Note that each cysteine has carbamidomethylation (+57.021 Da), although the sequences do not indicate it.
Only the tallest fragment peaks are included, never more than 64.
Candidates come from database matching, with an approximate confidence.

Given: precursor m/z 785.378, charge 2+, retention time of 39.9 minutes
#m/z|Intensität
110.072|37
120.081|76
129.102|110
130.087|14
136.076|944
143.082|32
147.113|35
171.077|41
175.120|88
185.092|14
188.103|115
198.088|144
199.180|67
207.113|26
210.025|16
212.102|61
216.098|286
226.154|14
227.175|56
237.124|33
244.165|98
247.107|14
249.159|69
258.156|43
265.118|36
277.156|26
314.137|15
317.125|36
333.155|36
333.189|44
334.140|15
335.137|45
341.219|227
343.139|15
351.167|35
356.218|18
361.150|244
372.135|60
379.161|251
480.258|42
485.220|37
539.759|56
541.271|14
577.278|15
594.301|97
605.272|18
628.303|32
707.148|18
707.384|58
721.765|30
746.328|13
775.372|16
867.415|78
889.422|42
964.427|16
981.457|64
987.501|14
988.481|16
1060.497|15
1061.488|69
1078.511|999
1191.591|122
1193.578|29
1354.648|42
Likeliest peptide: NTYLPNCINFSAR
Confidence: 99%
Not ruled out: none
PTMs: only the fixed ones
Elemental formula: C68H104N20O21S
Calculated monoisotopic mass: 1568.7406 Da
Matched intensity: 77%
Protein match: Dynein axonemal heavy chain 3 (DNAH3, Q8TD57)
Protein positions: 2094-2106
Species: Homo sapiens
Measured neutral mass: 1568.741 Da
Assigned peaks: 1078.511 (y9), 136.076 (imm. Y), 216.098 (b2), 379.161 (b3), 361.150 (b3-H2O), 198.088 (b2-H2O), 1191.591 (y10), 188.103 (a2), 594.301 (y5), 175.120 (y1), 867.415 (y7), 120.081 (imm. F), 249.159 (internal YL-CO), 1061.488 (y9-NH3), 981.457 (y8), 212.102 (internal PN), 372.135 (internal PNC), 707.384 (y6), 539.759 (y9++), 333.189 (y3), 480.258 (y4), 1354.648 (y11), 485.220 (internal LPNC), 265.118 (internal TY), 351.167 (a3), 237.124 (internal TY-CO), 277.156 (internal YL), 964.427 (y8-NH3), 1060.497 (y9-H2O), 577.278 (y5-NH3), 247.107 (internal TY-H2O), 746.328 (internal PNCINF)

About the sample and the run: The sample was taken from Homo sapiens. Recorded for this sample: material: ejaculated spermatozoa. Digested with trypsin. Fragmentation was done with HCD.